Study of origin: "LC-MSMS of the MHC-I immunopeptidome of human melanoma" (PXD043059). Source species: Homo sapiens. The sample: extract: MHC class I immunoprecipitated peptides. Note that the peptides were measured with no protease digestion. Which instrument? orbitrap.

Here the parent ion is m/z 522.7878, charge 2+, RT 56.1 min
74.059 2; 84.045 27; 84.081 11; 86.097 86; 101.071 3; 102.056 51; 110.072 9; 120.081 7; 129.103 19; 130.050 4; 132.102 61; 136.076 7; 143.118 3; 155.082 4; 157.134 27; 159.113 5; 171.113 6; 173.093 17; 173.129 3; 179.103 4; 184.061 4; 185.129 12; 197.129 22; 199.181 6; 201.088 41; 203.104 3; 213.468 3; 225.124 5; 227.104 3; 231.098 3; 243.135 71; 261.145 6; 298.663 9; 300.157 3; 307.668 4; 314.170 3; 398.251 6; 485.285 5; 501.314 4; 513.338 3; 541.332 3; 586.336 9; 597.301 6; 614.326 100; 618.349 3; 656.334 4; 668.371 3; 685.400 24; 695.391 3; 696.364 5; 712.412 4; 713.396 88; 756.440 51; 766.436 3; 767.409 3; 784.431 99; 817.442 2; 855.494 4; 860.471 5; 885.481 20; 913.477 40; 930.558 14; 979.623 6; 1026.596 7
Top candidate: RLQSEVAEL
Probability: 99%
Modified residues: none | Chemical formula: C44H77N13O16 | Calculated mass: 1043.5611 Da | Error: -0.1 ppm | Explained intensity: 79% | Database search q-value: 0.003 | Source protein: IST1 homolog (IST1, P53990) | Position in protein: 109-117 | Organism: Homo sapiens | Neutral mass: 1043.561 Da | Order taken from the database: R1-Q3
Peak identities:
74.059 2 unknown; 84.045 27 E-H2O immonium; 84.081 11 unknown; 86.097 86 L/I immonium; 101.071 3 Q immonium; 102.056 51 E immonium; 110.072 9 unknown; 120.081 7 unknown; 129.103 19 unknown; 130.050 4 unknown; 132.102 61 y(1); 136.076 7 unknown; 143.118 3 internal-VA-CO; 155.082 4 unknown; 157.134 27 unknown; 159.113 5 unknown; 171.113 6 internal-VA; 173.093 17 internal-AE-CO; 173.129 3 unknown; 179.103 4 unknown; 184.061 4 unknown; 185.129 12 unknown; 197.129 22 unknown; 199.181 6 unknown; 201.088 41 internal-AE; 203.104 3 unknown; 213.468 3 unknown; 225.124 5 unknown; 227.104 3 unknown; 231.098 3 unknown; 243.135 71 y(2)-H2O; 261.145 6 y(2); 298.663 9 b(5)-H2O^2+; 300.157 3 internal-EVA; 307.668 4 b(5)^2+; 314.170 3 y(3)-H2O; 398.251 6 b(3); 485.285 5 b(4); 501.314 4 unknown; 513.338 3 unknown; 541.332 3 unknown; 586.336 9 a(5); 597.301 6 b(5)-NH3; 614.326 100 b(5); 618.349 3 unknown; 656.334 4 unknown; 668.371 3 unknown; 685.400 24 a(6); 695.391 3 b(6)-H2O; 696.364 5 b(6)-NH3; 712.412 4 unknown; 713.396 88 b(6); 756.440 51 a(7); 766.436 3 unknown; 767.409 3 b(7)-NH3; 784.431 99 b(7); 817.442 2 unknown; 855.494 4 unknown; 860.471 5 unknown; 885.481 20 a(8); 913.477 40 b(8); 930.558 14 unknown; 979.623 6 unknown; 1026.596 7 unknown